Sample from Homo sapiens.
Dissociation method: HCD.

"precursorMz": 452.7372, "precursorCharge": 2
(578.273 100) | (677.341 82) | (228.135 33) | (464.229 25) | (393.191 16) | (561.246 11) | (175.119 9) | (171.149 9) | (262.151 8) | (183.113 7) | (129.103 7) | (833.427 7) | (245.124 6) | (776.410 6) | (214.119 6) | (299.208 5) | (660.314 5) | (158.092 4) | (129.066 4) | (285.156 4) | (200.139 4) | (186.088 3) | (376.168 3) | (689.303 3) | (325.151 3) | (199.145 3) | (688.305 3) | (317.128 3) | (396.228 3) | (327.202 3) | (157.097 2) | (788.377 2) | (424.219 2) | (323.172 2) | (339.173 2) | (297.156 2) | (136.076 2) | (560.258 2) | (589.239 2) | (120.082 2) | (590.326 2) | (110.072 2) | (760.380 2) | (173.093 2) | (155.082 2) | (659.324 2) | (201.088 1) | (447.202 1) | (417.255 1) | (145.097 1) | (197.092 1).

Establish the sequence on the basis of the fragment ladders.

The precursor has m/z 452.7372 and charge 2+, which gives a neutral mass of 903.460 Da.

y ladder (C-terminus first), start = water + proton (19.018):
y1 175.119: +156.101 = R
y2 262.151: +87.032 = S
y3 393.191: +131.040 = M
y4 464.229: +71.038 = A
y5 578.273: +114.044 = N
y6 677.341: +99.068 = V
y7 776.410: +99.069 = V
y8 833.427: +57.017 = G
Last y ion to whole peptide (MH+): 71.04 = A

The b ions, taken from the N-terminus, build up from a proton (1.007):
b ion 129.066: +128.059 = a mass that would fit Q, or A + G
b ion 228.135: +99.069 = V
b ion 327.202: +99.067 = V

The peptide that matches is AGVVNAMSR, with a calculated mass of 903.460 Da.

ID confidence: 99%
Fragment assignments:
175.12 → y1
262.15 → y2
393.19 → y3
464.23 → y4
578.27 → y5
677.34 → y6
339.17 → y6^2+
776.41 → y7
833.43 → y8
129.07 → b2
228.14 → b3
327.20 → b4
158.09 → y1-NH3
245.12 → y2-NH3
376.17 → y3-NH3
447.20 → y4-NH3
560.26 → y5-H2O
561.25 → y5-NH3
659.32 → y6-H2O
660.31 → y6-NH3
424.22 → b5-NH3
200.14 → a3
299.21 → a4
129.10 → GV-CO internal
157.10 → GV internal
171.15 → VV-CO internal
186.09 → NA internal
199.15 → VV internal
214.12 → VN internal
285.16 → VNA internal
317.13 → NAM internal